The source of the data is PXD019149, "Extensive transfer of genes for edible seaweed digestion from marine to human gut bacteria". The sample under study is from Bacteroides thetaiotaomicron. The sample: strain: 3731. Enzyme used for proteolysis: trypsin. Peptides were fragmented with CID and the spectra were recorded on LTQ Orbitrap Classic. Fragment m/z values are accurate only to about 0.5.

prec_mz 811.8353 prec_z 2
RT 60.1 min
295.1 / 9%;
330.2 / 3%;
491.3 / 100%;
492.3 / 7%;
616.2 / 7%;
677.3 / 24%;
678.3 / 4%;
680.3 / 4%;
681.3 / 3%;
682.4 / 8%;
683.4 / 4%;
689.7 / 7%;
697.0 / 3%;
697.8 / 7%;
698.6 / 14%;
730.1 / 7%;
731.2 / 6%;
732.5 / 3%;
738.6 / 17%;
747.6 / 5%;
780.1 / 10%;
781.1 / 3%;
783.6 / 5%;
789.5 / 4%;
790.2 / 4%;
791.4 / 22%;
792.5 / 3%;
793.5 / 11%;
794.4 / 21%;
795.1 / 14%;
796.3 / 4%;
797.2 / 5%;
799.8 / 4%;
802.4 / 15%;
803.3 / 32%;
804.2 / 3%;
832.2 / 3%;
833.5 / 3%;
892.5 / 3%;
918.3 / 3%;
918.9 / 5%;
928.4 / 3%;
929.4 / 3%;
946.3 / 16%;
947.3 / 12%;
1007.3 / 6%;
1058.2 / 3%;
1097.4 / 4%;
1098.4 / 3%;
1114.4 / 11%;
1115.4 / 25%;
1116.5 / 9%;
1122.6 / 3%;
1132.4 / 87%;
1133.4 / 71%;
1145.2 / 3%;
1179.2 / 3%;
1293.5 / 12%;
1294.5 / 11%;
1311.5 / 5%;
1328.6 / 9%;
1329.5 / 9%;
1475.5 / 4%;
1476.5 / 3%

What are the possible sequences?
1) DITNGDDTNWPVM(ox)E (0.99)

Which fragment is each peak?
295.1,y2
330.2,b3
491.3,y4
492.3,y4 isotope
616.2,b6
677.3,y5
678.3,y5 isotope
791.4,y6
792.5,y6 isotope
803.3,precursor-H2O(2+)
832.2,b8
892.5,y7
928.4,b9-H2O
946.3,b9
947.3,b9 isotope
1007.3,y8
1114.4,b10-H2O
1115.4,b10-NH3
1116.5,b10-NH3 isotope
1132.4,b10
1133.4,b10 isotope
1293.5,y11
1294.5,y11 isotope
1311.5,b12-NH3
1328.6,b12
1329.5,b12 isotope
1475.5,b13
1476.5,b13 isotope